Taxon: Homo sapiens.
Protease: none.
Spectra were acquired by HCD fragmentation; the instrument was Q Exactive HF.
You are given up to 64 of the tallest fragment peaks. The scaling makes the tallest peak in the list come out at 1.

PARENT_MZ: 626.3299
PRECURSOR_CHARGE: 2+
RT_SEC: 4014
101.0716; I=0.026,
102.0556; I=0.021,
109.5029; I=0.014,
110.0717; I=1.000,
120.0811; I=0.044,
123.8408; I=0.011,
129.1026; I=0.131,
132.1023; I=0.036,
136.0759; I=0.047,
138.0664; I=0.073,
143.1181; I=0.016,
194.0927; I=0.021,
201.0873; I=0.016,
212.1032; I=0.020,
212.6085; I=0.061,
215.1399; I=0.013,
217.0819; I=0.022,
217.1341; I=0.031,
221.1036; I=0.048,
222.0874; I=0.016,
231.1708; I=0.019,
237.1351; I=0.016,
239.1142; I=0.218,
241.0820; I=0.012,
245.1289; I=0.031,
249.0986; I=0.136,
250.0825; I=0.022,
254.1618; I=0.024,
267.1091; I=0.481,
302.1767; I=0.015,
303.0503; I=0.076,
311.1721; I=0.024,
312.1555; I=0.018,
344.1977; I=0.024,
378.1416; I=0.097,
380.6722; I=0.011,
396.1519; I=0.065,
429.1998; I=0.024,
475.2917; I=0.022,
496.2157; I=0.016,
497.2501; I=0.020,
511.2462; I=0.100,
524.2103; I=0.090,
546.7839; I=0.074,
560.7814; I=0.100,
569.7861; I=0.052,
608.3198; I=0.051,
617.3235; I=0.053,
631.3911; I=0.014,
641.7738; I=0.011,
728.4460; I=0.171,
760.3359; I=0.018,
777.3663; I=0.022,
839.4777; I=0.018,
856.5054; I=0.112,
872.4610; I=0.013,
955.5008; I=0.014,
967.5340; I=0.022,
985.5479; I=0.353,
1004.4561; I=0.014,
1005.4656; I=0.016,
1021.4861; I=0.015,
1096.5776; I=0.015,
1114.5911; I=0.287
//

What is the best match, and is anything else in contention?
#1 HEEQPRPFVL (confidence 99%)

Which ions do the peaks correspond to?
101.0716 (immonium Q); 102.0556 (immonium E); 110.0717 (immonium H); 120.0811 (immonium F); 132.1023 (y1); 217.1341 (int. PF-CO); 231.1708 (y2); 239.1142 (a2); 245.1289 (int. PF); 249.0986 (b2-H2O); 254.1618 (int. PR); 267.1091 (b2); 344.1977 (int. PFV); 378.1416 (b3-H2O); 380.6722 (b6-NH3++); 396.1519 (b3); 429.1998 (b7-NH3++); 475.2917 (y4); 496.2157 (a4); 511.2462 (b8++); 524.2103 (b4); 560.7814 (b9++); 617.3235 (precursor-H2O++); 631.3911 (y5); 728.4460 (y6); 760.3359 (b6-NH3); 777.3663 (b6); 839.4777 (y7-NH3); 856.5054 (y7); 967.5340 (y8-H2O); 985.5479 (y8); 1004.4561 (b8-NH3); 1005.4656 (b8-NH3 isotope); 1021.4861 (b8); 1096.5776 (y9-H2O); 1114.5911 (y9)